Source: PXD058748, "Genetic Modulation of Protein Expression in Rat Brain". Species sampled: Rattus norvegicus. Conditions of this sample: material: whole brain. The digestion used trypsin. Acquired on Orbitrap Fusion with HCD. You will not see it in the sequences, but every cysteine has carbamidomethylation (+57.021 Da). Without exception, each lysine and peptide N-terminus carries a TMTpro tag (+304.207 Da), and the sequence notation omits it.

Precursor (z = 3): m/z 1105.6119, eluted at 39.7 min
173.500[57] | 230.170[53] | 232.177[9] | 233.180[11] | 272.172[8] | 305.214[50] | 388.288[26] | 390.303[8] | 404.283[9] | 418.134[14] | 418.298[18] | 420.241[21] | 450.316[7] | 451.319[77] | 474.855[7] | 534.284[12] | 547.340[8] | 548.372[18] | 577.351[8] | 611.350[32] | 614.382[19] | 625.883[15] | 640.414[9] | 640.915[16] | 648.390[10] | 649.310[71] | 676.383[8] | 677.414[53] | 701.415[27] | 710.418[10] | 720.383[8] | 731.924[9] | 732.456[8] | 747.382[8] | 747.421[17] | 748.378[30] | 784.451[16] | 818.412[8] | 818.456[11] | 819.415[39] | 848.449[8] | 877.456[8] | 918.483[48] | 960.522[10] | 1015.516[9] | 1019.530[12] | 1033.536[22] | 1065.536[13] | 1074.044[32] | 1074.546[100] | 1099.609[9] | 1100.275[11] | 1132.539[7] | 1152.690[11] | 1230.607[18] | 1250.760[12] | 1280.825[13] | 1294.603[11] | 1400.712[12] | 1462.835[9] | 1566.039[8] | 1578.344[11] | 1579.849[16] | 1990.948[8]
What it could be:
1) LEEAAKPDEQGQDEGKPEK: 0.99
Mods: only the fixed ones
Precursor error: -0.3 ppm
Bonds covered: 10 of 18
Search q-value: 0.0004
Organism: Rattus norvegicus
Measured neutral mass: 3313.814 Da
Residues whose order the peaks leave open: P7-D8, E9-D13, E14-K16, P17-E18
Ion assignments: 451.319 [y1]; 677.414 [y3]; 648.390 [y6++]; 418.298 [b1]; 547.340 [b2]; 676.383 [b3]; 747.421 [b4]; 818.456 [b5]; 1250.760 [b6]; 625.883 [b6++]; 1462.835 [b8]; 731.924 [b8++]; 918.483 [y11-NH3++]; 390.303 [a1]; 1099.609 [parent-H2O+++]; 305.214 [whole tag]